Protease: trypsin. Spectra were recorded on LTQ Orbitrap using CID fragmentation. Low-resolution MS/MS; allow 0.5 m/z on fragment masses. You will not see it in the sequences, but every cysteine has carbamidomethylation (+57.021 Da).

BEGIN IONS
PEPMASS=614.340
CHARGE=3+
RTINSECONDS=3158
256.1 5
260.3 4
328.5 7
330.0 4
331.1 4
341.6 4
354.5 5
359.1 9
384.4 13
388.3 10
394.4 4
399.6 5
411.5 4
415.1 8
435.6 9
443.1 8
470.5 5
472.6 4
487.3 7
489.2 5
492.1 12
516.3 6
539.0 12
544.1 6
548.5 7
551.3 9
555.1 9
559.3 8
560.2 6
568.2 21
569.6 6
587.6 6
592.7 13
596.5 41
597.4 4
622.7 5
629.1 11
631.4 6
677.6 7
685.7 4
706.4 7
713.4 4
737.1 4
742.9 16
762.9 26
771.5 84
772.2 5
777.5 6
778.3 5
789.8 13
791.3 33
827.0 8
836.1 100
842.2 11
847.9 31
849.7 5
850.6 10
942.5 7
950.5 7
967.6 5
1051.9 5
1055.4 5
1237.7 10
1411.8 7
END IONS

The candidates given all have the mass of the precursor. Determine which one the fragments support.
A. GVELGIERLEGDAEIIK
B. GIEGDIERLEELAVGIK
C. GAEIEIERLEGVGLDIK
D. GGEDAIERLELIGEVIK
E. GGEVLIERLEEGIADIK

B
Compare the matched b and y ions: 8 for A, 15 for B, 5 for C, 11 for D and 7 for E.

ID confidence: 99%
Assignments: {"y15++": 836.1, "y14++": 771.5, "b15++": 791.3, "b16++": 847.9, "y13++": 742.9, "b9++": 492.1, "y11++": 629.1, "b8++": 435.6, "y5": 487.3, "y2": 260.3, "y12++": 685.7, "b13++": 713.4}